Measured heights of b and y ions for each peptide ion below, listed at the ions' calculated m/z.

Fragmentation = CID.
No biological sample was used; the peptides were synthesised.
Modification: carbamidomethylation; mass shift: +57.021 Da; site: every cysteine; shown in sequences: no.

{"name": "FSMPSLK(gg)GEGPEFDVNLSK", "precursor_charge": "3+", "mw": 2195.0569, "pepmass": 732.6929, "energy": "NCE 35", "mz": [915.965,981.485,524.769,646.312,767.381,553.280,1025.483,822.436,675.367,905.455,823.923,1105.552,560.340,867.439,1048.531,663.317,1025.001,1091.519,1148.541,235.108,461.272,868.403,347.229,366.148,617.801,687.822,818.869,951.478,962.476,1291.616,463.201,546.263,574.774,623.300,761.356,925.425], "rel_int": [100,31,18,18,16,12,11,10,8,8,6,6,5,5,5,4,4,4,4,3,3,3,2,2,2,2,2,2,2,2,1,1,1,1,1,1], "ion": ["y16²⁺","y17²⁺","y9²⁺","y12²⁺","y13²⁺","y10²⁺","b18²⁺","y7","y6","b7","y14²⁺","y10","y5","y15²⁺","y9","b6","y18²⁺","b9","b10","b2","y4","b15²⁺","y3","b3","y11²⁺","b12²⁺","b14²⁺","y8","b8","y12","b4","b9²⁺","b10²⁺","b11²⁺","b13²⁺","b16²⁺"]}

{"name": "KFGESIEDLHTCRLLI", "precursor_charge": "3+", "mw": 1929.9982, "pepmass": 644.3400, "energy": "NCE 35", "mz": [901.959,513.300,906.420,828.425,775.449,514.371,456.758,578.785,735.393,674.402,843.917,900.459,1019.504,570.813,912.508,629.309,791.393,462.235,635.335,691.877,799.914,1025.592,231.621,245.186,276.171,549.267,662.351,787.375,1140.619,1269.662,709.324], "rel_int": [100,97,74,42,39,22,17,14,13,11,10,10,9,8,8,6,6,3,3,3,3,3,2,2,2,2,2,2,2,2,1], "ion": ["y15²⁺","y8²⁺","b8","y14²⁺","y6","y4","y7²⁺","b10²⁺","y12²⁺","y5","b14²⁺","b15²⁺","b9","y9²⁺","y7","b11²⁺","b7","b4","y10²⁺","y11²⁺","y13²⁺","y8","b4²⁺","y2","b2","b5","b6","b13²⁺","y9","y10","b12²⁺"]}

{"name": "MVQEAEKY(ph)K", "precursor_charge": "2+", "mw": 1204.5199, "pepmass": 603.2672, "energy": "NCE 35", "mz": [537.747,718.317,518.237,847.360,390.142,359.175,488.217,231.116,647.280,1059.422,688.297,559.254,1074.487,975.418,530.214,816.392,324.144,424.184], "rel_int": [100,99,70,51,39,34,30,25,18,16,14,11,9,8,3,3,2,2], "ion": ["y8²⁺","y5","y3","y6","y2","b3","b4","b2","y4","b8","b6","b5","y8","y7","b8²⁺","b7","y4²⁺","y6²⁺"]}

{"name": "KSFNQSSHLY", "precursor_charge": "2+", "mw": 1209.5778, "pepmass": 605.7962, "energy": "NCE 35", "mz": [515.259,458.717,916.427,1082.490,295.165,779.368,432.224,995.458,848.390,498.233,519.256,692.336,734.347,363.203,477.246], "rel_int": [100,97,37,18,13,9,7,5,4,3,3,3,2,1,1], "ion": ["b9²⁺","b8²⁺","b8","y9","y2","b7","y3","y8","y7","y8²⁺","y4","b6","y6","b3","b4"]}